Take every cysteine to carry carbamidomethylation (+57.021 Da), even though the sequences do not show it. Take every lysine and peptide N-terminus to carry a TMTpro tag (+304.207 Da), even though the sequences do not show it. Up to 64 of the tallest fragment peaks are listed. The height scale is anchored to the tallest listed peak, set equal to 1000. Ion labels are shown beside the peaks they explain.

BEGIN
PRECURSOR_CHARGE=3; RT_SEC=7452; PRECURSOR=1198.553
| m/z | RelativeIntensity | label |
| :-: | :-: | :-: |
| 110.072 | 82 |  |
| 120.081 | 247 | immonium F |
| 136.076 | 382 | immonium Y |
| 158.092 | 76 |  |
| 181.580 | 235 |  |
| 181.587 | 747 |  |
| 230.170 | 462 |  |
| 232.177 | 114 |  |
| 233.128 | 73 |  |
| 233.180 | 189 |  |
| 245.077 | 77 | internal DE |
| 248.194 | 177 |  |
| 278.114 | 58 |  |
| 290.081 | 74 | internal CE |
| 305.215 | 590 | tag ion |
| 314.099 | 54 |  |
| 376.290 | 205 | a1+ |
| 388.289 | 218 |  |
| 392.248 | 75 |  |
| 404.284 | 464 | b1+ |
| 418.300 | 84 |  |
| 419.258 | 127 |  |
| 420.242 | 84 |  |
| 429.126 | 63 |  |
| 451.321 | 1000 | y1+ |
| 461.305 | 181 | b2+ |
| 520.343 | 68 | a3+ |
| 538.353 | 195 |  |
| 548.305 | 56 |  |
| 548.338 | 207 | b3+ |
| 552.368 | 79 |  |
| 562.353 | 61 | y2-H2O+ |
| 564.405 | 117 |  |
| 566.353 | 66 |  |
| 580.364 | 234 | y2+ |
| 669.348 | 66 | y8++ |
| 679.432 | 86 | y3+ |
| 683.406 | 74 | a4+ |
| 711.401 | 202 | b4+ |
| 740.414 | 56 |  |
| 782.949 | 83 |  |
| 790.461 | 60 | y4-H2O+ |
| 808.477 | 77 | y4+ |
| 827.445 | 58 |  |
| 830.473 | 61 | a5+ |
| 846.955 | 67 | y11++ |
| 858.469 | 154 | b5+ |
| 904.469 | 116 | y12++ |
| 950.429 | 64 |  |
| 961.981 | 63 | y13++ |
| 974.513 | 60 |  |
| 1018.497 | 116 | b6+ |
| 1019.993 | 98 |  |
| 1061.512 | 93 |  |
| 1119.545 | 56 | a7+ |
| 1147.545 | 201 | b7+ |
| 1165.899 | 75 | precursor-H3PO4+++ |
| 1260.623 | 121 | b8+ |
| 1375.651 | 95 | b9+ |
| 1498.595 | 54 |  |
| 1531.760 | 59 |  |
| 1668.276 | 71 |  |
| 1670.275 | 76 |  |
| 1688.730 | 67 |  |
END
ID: VGSYFCEIDT[Phospho]DDDIIERDEEEVEK, probability 0.99
Modified residues: phosphorylation on T10
Theoretical neutral mass: 3592.6301 Da
Share of listed intensity explained: 56%
Bonds covered: 17 of 23
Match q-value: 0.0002
From protein: Dihydrolipoamide acetyltransferase component of pyruvate dehydrogenase complex (PF3D7_0303700, O97227)
Position in protein: 100-123
Observed mass: 3592.637 Da
Order not fixed by the main ion series: T10-D11, I14-E16, R17-E20

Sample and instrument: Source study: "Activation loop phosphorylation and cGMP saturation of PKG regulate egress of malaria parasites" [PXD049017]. The sample under study is from Plasmodium falciparum 3D7. Saponin-lysed schizonts, urea extraction, LysC/trypsin digestion, TMTpro 18-plex labelling, SMOAC (TiO2 and Fe-NTA) phosphopeptide enrichment, high-pH reversed-phase fractionation; nanoLC on 50 cm EASY-Spray column, Orbitrap DDA with HCD MS2 and SPS MS3. Recorded for this sample: strain: 3D7; material: schizonts; treatment: compound 2 for 2 h then washout for 15 min; extract: phosphopeptides (SMOAC TiO2 and Fe-NTA), high pH reversed-phase fraction; tmt mix: PKG-GFP control, pkg T695A and pkg T695E lines (rapamycin treated), 3 biological x 2 technical replicates; fraction: 4. The digesting enzyme was trypsin. The spectra come from Orbitrap Eclipse, and fragmentation was by HCD.